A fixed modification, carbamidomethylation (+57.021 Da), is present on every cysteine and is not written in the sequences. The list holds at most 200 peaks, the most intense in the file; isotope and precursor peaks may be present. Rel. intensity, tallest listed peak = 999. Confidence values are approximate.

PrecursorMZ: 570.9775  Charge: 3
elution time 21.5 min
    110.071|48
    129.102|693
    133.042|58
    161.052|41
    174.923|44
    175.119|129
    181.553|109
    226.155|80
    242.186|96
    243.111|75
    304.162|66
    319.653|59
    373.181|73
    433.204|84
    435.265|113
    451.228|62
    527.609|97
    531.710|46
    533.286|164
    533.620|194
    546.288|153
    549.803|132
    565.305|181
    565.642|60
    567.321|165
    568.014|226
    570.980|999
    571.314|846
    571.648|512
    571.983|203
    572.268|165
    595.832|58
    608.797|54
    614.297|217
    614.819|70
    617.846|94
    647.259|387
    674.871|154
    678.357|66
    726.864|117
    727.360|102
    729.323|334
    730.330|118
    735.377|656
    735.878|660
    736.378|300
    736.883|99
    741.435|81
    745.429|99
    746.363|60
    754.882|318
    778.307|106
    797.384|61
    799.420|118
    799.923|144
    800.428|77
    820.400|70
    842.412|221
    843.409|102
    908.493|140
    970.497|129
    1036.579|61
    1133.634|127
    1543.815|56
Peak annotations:
ion	m/z
y(1) +R	175.119
y(2) +E	304.162
y(3) +F	451.228
y(4) +Y	614.297
y(5) +D	729.323
y(6) +I	842.412
y(7) +K	970.497
y(8)(2+) +K	549.803
y(10)(2+) +QE	678.357
y(11)(2+) +N	735.377
y(12)(2+) +K	799.420
y(12)(3+)	533.286
b(2) +LK	242.186
b(6)	741.435
b(7)(2+) +K	435.265
y(11)-NH3(2+)	726.864
parent-NH3(3+)	565.305
parent(3+)	570.980
y(12)(3+) 13C	533.620
parent-NH3(3+) 13C	565.642
parent(3+) 13C	571.314
parent(3+) 13C2	571.648
parent(3+) 13C3	571.983
y(11)-NH3(2+) 13C	727.360
y(5) 13C	730.330
y(11)(2+) 13C	735.878
y(11)(2+) 13C2	736.378
y(11)(2+) 13C3	736.883
y(12)(2+) 13C	799.923
y(12)(2+) 13C2	800.428
y(6) 13C	843.409
Ranked matches: {"LKNQEKKIDYFER": 0.99}
Molecular formula: C77H123N21O23
Calculated monoisotopic mass: 1709.9101 Da
Intensity explained: 64%
From protein: Eukaryotic translation initiation factor 3 subunit A (EIF3A, Q14152)
Residues: 688-700
Precursor neutral mass: 1709.911 Da

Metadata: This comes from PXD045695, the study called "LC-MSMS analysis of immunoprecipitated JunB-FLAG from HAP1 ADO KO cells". Material from Homo sapiens was analysed. Experimental condition: strain: HAP1; material: cells; genotype: ADO knockout, transfected with JUNB-FLAG plasmid; health: chronic myelogenous leukemia derived cell line; treatment: non-targeting control siRNA; dose: 25 nM siRNA; medium: IMDM; extract: JUNB-FLAG immunoprecipitation (Flag-Trap), Arg-C digest. Spectra were acquired by HCD fragmentation; the instrument was Orbitrap Eclipse.